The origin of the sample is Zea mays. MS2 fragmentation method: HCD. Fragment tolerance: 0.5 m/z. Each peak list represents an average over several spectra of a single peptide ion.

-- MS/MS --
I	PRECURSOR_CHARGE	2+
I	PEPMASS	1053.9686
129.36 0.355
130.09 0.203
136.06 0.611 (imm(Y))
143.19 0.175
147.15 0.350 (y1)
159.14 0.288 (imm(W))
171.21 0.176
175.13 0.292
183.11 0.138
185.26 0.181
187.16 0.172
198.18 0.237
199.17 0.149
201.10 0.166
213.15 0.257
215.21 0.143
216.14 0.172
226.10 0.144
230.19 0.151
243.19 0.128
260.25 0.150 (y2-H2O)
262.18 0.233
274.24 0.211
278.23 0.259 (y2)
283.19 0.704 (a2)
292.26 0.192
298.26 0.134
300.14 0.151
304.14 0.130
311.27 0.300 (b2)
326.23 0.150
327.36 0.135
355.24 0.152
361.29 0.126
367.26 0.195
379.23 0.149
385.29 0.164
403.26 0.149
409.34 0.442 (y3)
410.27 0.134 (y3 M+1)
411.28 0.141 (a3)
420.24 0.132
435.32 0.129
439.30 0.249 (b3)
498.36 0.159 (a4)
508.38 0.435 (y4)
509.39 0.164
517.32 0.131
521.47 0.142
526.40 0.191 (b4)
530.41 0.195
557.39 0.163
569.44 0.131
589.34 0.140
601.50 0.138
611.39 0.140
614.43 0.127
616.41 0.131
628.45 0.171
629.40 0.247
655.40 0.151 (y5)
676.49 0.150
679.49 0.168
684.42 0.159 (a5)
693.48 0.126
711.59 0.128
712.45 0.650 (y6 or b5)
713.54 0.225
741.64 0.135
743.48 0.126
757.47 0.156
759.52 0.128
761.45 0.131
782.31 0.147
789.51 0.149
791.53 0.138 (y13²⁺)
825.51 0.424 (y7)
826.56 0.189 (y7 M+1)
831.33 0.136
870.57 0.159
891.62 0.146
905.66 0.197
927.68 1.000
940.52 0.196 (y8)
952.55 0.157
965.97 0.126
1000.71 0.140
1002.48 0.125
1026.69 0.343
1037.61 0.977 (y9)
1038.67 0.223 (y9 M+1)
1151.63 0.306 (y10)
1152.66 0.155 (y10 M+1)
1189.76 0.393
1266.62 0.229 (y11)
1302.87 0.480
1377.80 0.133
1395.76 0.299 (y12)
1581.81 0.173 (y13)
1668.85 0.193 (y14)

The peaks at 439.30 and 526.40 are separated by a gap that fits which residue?
Observed difference: 87.10. Matching residue: serine (S). Residue mass: 87.03.

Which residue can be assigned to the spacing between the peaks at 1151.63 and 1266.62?
The two peaks differ by 114.99; this matches aspartate (D), residue mass 115.03.

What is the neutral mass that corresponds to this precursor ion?
2105.923 Da, i.e. (m/z − 1.00728) × 2.

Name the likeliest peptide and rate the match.
FYQSWEDNPDIGFVMMK, 99%